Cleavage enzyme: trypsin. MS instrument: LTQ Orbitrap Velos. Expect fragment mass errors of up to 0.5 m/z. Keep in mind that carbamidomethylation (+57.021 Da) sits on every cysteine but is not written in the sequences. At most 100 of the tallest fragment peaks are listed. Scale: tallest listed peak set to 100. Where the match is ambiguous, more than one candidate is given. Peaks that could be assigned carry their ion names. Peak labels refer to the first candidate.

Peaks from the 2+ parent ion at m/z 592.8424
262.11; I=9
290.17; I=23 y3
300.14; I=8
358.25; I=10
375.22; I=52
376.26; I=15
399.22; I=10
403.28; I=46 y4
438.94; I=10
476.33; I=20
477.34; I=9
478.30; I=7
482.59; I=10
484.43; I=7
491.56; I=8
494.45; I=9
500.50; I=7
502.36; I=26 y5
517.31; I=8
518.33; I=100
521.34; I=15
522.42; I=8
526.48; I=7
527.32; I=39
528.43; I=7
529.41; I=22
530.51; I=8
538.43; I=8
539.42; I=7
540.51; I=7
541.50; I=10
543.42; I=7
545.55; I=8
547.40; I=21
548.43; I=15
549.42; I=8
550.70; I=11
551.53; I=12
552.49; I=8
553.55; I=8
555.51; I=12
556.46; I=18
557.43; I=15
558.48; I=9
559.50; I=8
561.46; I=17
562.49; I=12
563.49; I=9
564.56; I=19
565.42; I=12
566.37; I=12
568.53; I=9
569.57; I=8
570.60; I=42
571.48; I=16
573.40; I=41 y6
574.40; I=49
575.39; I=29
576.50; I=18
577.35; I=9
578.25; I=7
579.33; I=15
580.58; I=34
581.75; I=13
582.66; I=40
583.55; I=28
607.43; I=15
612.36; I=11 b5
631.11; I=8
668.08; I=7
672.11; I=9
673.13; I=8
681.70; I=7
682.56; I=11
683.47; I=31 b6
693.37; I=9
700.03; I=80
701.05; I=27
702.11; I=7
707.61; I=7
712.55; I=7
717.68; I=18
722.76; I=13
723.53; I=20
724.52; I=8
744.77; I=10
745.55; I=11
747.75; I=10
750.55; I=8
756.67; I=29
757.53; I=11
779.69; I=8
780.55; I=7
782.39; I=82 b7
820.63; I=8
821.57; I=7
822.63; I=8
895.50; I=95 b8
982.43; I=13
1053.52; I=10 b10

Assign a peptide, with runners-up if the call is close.
LIEQQAVISAL 99%

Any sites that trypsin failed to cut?
None present.

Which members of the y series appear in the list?
y3, y4, y5 and y6.

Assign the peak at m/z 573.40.
m/z 573.40 represents y6, namely the last 6 residues (AVISAL), charge 1+.